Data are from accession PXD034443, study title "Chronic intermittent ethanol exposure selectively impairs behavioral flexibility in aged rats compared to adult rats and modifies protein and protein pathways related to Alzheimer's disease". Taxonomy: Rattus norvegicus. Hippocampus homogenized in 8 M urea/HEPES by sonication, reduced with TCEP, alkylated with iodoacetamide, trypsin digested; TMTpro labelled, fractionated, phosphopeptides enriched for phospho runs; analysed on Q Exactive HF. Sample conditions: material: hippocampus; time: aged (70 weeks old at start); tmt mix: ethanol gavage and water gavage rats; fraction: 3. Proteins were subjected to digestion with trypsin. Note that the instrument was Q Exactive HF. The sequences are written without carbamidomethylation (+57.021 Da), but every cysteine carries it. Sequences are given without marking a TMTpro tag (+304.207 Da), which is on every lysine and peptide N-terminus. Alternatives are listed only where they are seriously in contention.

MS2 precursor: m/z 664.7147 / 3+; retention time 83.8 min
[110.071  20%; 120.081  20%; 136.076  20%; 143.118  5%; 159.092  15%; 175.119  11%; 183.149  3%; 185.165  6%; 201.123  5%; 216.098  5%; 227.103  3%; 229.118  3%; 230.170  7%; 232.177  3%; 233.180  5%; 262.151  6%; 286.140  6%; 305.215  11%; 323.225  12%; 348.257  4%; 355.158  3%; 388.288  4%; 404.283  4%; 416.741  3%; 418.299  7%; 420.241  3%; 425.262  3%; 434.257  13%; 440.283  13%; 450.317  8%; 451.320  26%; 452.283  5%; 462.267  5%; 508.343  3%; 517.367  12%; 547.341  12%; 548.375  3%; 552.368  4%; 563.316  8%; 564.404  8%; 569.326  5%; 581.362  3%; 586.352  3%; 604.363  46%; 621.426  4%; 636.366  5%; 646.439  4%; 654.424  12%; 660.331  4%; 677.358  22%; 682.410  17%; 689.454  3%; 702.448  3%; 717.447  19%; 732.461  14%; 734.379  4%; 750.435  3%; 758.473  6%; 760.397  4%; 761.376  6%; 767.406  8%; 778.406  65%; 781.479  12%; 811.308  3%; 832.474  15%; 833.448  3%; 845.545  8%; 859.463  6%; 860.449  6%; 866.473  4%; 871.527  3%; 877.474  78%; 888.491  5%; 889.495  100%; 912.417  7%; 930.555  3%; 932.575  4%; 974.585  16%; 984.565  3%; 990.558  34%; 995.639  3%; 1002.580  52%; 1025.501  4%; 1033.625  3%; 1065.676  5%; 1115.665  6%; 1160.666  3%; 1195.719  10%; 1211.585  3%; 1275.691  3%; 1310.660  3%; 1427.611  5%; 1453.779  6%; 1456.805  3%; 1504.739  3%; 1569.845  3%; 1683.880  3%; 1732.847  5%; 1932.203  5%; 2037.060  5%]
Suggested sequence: ELGIDGLIVTNTTVSR
Certainty: high
Theoretical neutral mass: 1991.1224 Da | Precursor mass error: -0.0 ppm | Explained intensity: 57% | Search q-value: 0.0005 | Residues the ladder does not order: T13-V14
Ions assigned:
  175.119 y1
  262.151 y2
  462.267 y4
  563.316 y5
  677.358 y6
  778.406 y7
  877.474 y8
  990.558 y9
  1160.666 y11
  1275.691 y12
  434.257 b1
  547.341 b2
  604.363 b3
  717.447 b4
  832.474 b5
  889.495 b6
  1002.580 b7
  1115.665 b8
  660.331 y6-NH3
  760.397 y7-H2O
  761.376 y7-NH3
  859.463 y8-H2O
  860.449 y8-NH3
  586.352 b3-H2O
  984.565 b7-H2O
  689.454 a4
  974.585 a7
  201.123 int. VT
  216.098 int. TN
  229.118 int. ID
  286.140 int. GID
  305.215 cleaved tag